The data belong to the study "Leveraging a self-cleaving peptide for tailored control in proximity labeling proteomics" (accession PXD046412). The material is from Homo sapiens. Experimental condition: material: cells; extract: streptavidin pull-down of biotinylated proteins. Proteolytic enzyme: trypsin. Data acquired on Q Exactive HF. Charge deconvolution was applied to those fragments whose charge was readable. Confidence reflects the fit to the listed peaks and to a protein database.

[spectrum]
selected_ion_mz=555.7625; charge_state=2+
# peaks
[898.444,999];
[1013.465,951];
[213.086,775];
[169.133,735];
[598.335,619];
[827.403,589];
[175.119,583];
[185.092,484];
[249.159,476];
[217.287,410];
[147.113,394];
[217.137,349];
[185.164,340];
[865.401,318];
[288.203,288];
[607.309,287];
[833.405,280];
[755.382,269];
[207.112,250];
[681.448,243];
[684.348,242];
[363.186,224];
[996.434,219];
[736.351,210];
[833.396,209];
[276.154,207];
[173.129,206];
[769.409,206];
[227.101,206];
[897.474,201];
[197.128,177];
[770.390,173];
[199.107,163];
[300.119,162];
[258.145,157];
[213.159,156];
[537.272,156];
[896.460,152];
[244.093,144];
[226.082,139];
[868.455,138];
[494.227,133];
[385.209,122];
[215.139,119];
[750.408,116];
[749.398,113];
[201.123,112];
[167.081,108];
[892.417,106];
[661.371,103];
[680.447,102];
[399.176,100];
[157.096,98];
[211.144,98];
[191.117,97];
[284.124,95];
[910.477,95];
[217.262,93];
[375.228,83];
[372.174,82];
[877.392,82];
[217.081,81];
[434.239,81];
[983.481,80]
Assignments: 175.119 = y_1 +R | 288.203 = y_2 +L | 598.335 = y_4 +FY | 827.403 = y_7 +GGD | 898.444 = y_8 +A | 1013.465 = y_9 +D | 213.086 = b_2 +PD | 284.124 = b_3 +A | 434.239 = y_3-NH3 | 996.434 = y_9-NH3 | 185.092 = a_2 | 244.093 = internal-DAG
Ranking: {"PDAGGDFYLR": 0.99}
Formula: C50H71N13O16
Precursor mass error: -3.4 ppm
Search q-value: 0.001
From protein: Forkhead box protein K2 (FOXK2, Q01167)
Residues: 105-114
Measured neutral mass: 1109.510 Da
Residues the ladder does not order: G4-D6, F7-Y8